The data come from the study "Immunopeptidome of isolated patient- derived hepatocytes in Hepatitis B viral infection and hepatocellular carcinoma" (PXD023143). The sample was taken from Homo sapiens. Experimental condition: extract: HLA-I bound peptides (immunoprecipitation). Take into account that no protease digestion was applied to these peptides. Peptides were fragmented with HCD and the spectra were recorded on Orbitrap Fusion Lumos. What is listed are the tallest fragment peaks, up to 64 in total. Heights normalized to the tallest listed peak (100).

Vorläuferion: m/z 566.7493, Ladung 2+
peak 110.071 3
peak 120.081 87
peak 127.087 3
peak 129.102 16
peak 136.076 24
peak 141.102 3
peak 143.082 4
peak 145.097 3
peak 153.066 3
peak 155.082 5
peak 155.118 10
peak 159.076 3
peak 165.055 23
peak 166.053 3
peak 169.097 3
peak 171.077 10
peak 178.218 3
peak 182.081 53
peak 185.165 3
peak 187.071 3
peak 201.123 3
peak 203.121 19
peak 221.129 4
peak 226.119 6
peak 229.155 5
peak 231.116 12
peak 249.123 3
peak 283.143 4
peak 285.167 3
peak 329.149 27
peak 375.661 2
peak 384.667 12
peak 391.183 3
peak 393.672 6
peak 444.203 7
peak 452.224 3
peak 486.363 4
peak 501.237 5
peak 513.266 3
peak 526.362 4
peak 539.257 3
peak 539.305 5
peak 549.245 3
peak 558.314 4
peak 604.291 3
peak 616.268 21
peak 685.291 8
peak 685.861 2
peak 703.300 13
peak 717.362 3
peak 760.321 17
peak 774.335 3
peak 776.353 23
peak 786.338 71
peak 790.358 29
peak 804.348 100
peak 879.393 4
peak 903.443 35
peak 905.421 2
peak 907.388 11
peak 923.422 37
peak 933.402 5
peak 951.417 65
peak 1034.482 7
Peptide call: RQSEDSTFY (high)
Formula: C48H69N13O19
Calculated monoisotopic mass: 1131.4833 Da
Fragment ions: Imm-F (120.081); Imm-Y (136.076); y1+ (182.081); int TF-CO (221.129); int TF (249.123); b2+ (285.167); y2+ (329.149); b7-H2O++ (393.672); b4+ (501.237); b5+ (616.268); b6-H2O+ (685.291); b6+ (703.300); a7+ (776.353); b7-H2O+ (786.338); b7+ (804.348); a8+ (923.422); b8-H2O+ (933.402); b8+ (951.417)